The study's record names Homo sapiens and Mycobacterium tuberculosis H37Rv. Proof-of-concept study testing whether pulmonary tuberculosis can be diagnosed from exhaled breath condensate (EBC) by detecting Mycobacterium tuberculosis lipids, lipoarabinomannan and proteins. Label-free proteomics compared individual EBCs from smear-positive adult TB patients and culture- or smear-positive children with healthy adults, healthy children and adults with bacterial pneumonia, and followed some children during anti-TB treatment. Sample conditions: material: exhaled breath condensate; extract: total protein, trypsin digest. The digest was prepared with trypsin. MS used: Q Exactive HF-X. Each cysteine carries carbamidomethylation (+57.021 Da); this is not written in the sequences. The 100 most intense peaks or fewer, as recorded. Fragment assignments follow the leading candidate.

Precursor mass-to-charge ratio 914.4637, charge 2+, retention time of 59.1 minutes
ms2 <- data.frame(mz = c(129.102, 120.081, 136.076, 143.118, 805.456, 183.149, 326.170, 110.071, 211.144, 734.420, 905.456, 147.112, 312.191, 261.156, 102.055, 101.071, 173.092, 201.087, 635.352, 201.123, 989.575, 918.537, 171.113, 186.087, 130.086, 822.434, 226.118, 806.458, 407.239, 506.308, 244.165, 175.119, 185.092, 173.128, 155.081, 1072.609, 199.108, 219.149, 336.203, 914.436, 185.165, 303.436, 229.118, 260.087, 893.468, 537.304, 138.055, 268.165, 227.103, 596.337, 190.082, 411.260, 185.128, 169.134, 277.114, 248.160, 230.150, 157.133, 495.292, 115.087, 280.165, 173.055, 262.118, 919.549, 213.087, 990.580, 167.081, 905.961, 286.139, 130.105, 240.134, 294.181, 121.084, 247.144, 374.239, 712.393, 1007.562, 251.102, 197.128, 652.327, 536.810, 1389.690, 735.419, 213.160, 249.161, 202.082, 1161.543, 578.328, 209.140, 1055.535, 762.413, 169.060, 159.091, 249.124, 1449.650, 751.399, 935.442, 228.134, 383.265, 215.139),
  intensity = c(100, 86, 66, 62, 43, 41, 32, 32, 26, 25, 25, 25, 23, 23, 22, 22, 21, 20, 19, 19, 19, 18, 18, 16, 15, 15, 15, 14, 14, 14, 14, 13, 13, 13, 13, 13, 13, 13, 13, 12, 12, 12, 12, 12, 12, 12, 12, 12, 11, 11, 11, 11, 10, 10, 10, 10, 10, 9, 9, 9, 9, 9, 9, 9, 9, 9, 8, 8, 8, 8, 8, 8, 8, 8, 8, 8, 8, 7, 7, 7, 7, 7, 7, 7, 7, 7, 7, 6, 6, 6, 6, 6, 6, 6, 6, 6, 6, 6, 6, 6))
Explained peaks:
102.055 → imm E
110.071 → imm H
120.081 → imm F
121.084 → imm F 13C
173.055 → y2-NH3+
190.082 → y2+
260.087 → y3-NH3+
277.114 → y3+
336.203 → b3+
407.239 → b4+
495.292 → b10++
506.308 → b5+
536.810 → b11-H2O++
635.352 → b6+
734.420 → b7+
735.419 → b7+ 13C
805.456 → b8+
806.458 → b8+ 13C
905.456 → precursor-H2O++
905.961 → precursor-H2O++ 13C
918.537 → b9+
989.575 → b10+
990.580 → b10+ 13C
1072.609 → b11-H2O+
Peptide candidates:
1. VVHAVEVALATFNAESNG [0.99]
Formula: C80H126N22O27; Calculated monoisotopic mass: 1826.9163 Da; Error: -1.9 ppm; Bonds covered: 10 of 17; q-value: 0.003; Protein: Alpha-2-HS-glycoprotein (AHSG, P12763); Protein positions: 160-177; Precursor neutral mass: 1826.913 Da